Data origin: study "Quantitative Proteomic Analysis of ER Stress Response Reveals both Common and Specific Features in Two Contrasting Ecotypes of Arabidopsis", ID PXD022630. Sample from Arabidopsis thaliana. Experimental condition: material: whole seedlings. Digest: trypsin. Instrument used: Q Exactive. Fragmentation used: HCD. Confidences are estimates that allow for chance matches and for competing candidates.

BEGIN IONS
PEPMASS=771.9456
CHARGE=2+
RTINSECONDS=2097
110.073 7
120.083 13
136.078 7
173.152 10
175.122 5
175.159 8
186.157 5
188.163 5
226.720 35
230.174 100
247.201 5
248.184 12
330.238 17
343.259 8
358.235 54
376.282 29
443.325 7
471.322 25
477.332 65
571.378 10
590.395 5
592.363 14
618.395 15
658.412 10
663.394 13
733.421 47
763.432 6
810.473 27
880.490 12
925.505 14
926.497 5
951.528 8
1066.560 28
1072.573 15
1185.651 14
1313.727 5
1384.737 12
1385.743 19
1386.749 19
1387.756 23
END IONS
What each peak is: imm. F = 120.083; cleaved tag = 230.174; a1 = 330.238; b1 = 358.235; y1 = 376.282; a2 = 443.325; b2 = 471.322; y2 = 477.332; a3 = 590.395; y3 = 592.363; b3 = 618.395; y4 = 663.394; b4 = 733.421; precursor-17^2 = 763.432; y5 = 810.473; b5 = 880.490; y6 = 925.505; y6+i = 926.497; b6 = 951.528; b7 = 1066.560; y7 = 1072.573; y8 = 1185.651
Best match: [+229.1629]-QLFDFADTK[+229.1629]
Probability correct: 99%
PTMs: a TMT 6/10/11-plex tag on the N-terminus and a TMT 6/10/11-plex tag on K9; Elemental formula: C66[13C]8H113N13[15N]2O20; Calculated monoisotopic mass: 1541.8495 Da; Intensity explained: 72%; Bond coverage: 8 of 8; Species: Arabidopsis thaliana